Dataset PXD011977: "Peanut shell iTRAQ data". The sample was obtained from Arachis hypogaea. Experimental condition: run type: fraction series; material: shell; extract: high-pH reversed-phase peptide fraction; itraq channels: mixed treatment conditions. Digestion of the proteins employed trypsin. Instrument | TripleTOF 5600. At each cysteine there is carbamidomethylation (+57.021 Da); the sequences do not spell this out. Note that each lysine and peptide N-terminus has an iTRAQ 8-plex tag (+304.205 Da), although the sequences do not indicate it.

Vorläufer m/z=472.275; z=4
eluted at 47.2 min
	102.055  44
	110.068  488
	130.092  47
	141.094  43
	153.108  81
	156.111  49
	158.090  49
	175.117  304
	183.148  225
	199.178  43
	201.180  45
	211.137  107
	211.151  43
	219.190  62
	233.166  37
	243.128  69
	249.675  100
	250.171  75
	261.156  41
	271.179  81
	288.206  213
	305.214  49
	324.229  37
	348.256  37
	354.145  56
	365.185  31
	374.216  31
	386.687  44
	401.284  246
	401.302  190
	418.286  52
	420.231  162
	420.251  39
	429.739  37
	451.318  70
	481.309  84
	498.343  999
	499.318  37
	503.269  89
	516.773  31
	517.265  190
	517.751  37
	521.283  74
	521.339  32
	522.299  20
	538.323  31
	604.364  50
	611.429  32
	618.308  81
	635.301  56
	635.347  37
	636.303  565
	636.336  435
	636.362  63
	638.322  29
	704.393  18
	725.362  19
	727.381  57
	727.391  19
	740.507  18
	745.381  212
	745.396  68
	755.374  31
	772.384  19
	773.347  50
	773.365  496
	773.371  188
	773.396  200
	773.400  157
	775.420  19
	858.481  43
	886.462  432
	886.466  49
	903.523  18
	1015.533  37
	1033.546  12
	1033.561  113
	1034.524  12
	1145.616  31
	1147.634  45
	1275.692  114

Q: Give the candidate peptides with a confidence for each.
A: DTDHLFLELPLLR, almost certain

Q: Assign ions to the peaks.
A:
mz,ion
175.117,y1
288.206,y2
401.284,y3
498.343,y4
249.675,y4^2
611.429,y5
521.283,b2
636.303,b3
773.371,b4
886.462,b5
1033.546,b6
517.265,b6^2
638.322,b8^2
158.090,y1-NH3
271.179,y2-NH3
481.309,y4-NH3
503.269,b2-H2O
618.308,b3-H2O
755.374,b4-H2O
1015.533,b6-H2O
745.381,a4
324.229,LPL internal
102.055,immonium E
305.214,cleaved tag

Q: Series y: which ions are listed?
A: y1, y2, y3, y4 and y5.